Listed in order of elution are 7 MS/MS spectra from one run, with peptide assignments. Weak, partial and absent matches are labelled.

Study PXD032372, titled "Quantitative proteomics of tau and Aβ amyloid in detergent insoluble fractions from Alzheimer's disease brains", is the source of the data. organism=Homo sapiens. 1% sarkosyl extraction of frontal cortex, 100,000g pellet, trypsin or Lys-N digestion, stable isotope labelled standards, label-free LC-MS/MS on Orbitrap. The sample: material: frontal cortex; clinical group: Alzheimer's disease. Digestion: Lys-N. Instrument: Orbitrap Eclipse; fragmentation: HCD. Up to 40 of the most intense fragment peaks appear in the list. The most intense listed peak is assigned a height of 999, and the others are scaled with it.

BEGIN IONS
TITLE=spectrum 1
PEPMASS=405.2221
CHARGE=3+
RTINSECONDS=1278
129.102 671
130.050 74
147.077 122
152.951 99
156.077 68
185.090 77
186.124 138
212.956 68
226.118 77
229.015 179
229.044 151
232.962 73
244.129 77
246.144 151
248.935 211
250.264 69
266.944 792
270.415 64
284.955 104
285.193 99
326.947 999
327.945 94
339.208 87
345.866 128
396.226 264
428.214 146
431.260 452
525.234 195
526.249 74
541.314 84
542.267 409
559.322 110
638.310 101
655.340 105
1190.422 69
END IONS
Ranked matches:
- KDPSNLQGKVQ (high)
Backbone bonds with an ion: 6 of 10
Order taken from the database: K1-D2, P3-S4, N5-L6, G8-K9
Ion assignments:
* 130.050 = y1-NH3
* 147.077 = y1
* 226.118 = b2-H2O
* 244.129 = b2
* 246.144 = y2
* 285.193 = internal-GKV
* 428.214 = b4
* 431.260 = y4
* 525.234 = b5-NH3
* 559.322 = y5
* 638.310 = b6-NH3
* 655.340 = b6

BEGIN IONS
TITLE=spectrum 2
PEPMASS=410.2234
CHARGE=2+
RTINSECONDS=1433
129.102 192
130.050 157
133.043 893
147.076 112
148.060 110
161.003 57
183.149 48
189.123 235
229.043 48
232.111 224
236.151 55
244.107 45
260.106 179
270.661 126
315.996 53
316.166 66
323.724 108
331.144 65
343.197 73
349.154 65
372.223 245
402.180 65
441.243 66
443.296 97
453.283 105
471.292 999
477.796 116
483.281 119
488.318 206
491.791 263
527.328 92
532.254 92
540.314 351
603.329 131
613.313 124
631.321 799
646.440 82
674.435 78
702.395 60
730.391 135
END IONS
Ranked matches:
- KTAAVC(cam)VA (fairly high)
Backbone bonds with an ion: 4 of 7
Order taken from the database: K1-A4
Ion assignments:
* 133.043 = imm(C(cam))
* 189.123 = y2
* 236.151 = b5++
* 316.166 = b6++
* 331.144 = y3-H2O
* 343.197 = internal-TAAV
* 349.154 = y3
* 372.223 = b4
* 402.180 = internal-AAVC(cam)
* 443.296 = a5
* 453.283 = b5-H2O
* 471.292 = b5
* 603.329 = a6
* 613.313 = b6-H2O
* 631.321 = b6
* 702.395 = a7
* 730.391 = b7

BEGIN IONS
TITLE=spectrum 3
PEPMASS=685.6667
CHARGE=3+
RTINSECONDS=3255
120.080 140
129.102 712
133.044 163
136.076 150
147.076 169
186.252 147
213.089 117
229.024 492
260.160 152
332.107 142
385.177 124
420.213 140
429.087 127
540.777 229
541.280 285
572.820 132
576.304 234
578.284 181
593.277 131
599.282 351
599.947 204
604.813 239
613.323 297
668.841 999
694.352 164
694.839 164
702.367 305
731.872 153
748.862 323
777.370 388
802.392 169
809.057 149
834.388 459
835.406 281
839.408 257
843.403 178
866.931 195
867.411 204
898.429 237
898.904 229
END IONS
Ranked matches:
- KEIQGNSTFPNNFGFNIQ (low)
Ion assignments:
* 120.080 = imm(F)
* 147.076 = y1
* 260.160 = y2
* 578.284 = y5
* 839.408 = y7
* 898.429 = b16++

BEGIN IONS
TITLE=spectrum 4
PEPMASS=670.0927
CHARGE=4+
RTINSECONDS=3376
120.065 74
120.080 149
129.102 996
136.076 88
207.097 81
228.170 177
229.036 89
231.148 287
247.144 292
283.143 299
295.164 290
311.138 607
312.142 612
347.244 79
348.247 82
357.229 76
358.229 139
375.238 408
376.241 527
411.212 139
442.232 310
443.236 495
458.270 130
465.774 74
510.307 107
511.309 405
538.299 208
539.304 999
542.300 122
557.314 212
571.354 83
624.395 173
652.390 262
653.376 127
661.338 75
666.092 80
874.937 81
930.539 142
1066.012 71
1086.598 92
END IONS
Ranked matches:
- KSVTVTQKVEEHEETFEEKLVST (low)
Ion assignments:
* 120.065 = y1
* 120.080 = imm(F)
* 207.097 = y2
* 542.300 = b10-NH3++
* 1066.012 = b18++

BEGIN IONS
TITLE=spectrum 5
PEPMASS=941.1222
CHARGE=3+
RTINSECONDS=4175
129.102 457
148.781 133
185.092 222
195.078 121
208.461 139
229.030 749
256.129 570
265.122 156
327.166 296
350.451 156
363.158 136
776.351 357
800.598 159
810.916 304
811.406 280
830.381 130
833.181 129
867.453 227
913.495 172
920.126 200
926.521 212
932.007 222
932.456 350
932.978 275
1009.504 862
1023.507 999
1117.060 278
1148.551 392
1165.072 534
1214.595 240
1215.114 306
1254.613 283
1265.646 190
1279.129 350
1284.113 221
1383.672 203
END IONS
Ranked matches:
- (ac)-AAAAAQGGGGGEPRRTEGVGPGVPGEVEM(ox)V (fairly high)
Backbone bonds with an ion: 8 of 29
Order taken from the database: A1-A2, A5-Q6, G7-V23, P24-E26, M29-V30
Ion assignments:
* 185.092 = b2
* 256.129 = b3
* 265.122 = y2
* 327.166 = b4
* 776.351 = y7
* 1023.507 = b23++
* 1148.551 = y24++
* 1165.072 = b26++
* 1214.595 = b27++
* 1279.129 = b28++

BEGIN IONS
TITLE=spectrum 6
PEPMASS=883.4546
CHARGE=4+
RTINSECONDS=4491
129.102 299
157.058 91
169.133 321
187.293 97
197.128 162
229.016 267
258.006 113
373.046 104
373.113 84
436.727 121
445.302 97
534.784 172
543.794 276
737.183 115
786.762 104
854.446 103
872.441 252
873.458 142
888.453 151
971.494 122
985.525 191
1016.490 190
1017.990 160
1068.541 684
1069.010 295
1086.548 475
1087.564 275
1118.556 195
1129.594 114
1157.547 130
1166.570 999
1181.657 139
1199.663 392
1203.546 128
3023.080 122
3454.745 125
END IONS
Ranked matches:
- KLATQSNEITIPVTFESRAQLGGPEAAKSDETAA (low)
Ion assignments:
* 436.727 = b8++
* 534.784 = b10-H2O++
* 543.794 = b10++
* 854.446 = b8-H2O
* 872.441 = b8
* 985.525 = b9
* 1017.990 = y20++
* 1166.570 = y23++
* 1181.657 = b11-H2O
* 1199.663 = b11
* 1203.546 = y13

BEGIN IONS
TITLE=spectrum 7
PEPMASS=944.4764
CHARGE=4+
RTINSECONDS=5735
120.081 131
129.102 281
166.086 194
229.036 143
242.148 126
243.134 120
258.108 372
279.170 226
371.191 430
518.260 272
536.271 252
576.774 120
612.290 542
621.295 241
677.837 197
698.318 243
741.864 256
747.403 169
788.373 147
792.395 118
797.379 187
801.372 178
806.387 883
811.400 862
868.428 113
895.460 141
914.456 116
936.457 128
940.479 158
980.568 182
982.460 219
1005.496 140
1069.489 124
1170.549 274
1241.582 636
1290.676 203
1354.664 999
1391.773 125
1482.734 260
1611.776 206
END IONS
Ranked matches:
- KSKDYEFMWNPHLGYILTC(cam)PSNLGTGLRAGVHI (low)
Ion assignments:
* 120.081 = imm(F)
* 980.568 = y10
* 1005.496 = b16++
* 1391.773 = y14
Apparently also in the isolation window: KM(ox)SSTFIGNSTAIQELF (2+), giving y1 166.086, y2 279.170, y4 536.271, b6 698.318, b7 811.400, b8 868.428, b9 982.460, b11 1170.549, b12 1241.582, b13 1354.664, b14 1482.734, b15 1611.776